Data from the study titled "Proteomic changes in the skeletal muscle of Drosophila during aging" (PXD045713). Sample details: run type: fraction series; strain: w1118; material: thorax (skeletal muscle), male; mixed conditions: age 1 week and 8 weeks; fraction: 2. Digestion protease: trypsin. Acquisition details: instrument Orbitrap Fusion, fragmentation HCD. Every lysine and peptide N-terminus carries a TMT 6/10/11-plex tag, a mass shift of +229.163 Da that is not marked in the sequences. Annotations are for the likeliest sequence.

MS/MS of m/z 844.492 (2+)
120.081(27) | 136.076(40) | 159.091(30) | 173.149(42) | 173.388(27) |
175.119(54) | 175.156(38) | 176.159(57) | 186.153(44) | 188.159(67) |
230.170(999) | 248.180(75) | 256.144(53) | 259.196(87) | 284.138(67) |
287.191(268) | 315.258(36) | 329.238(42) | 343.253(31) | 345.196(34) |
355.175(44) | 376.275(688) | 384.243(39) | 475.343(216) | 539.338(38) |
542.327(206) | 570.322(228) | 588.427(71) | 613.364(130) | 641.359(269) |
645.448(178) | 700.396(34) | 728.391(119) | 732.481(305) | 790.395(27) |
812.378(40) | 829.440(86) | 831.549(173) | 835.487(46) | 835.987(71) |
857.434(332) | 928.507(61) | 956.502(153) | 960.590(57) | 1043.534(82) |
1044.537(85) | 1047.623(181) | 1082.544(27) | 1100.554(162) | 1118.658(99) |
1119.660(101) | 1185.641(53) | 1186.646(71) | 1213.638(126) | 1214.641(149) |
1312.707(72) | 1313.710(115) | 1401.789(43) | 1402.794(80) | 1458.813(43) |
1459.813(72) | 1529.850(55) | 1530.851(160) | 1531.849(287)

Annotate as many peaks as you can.
376.275 y1, 475.343 y2, 588.427 y3, 645.448 y4, 732.481 y5, 831.549 y6, 960.590 y7, 1047.623 y8, 1118.658 y9, 1401.789 y11, 287.191 b1, 384.243 b2, 570.322 b3, 641.359 b4, 728.391 b5, 857.434 b6, 956.502 b7, 1043.534 b8, 1100.554 b9, 1213.638 b10, 1312.707 b11, 1082.544 b9-H2O, 259.196 a1, 542.327 a3, 613.364 a4, 700.396 a5, 829.440 a6, 928.507 a7, 1185.641 a10, 835.487 precursor-H2O(2+), 256.144 int. PW-CO, 284.138 int. PW, 355.175 int. PWA, 159.091 immonium W, 230.170 whole tag, 835.987 precursor-H2O(2+) M+1, 1044.537 b8 M+1, 1119.660 y9 M+1, 1186.646 a10 M+1, 1214.641 b10 M+1, 1313.710 b11 M+1

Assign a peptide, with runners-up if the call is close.
GPWASEVSGLVK - very likely, 85%; or GPWASEVSGIVK - long shot, 10%
Mass alone cannot separate the I and L versions.

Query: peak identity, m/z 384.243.
That's b2 at m/z 384.243, in other words the first 2 residues (GP), charge 1+.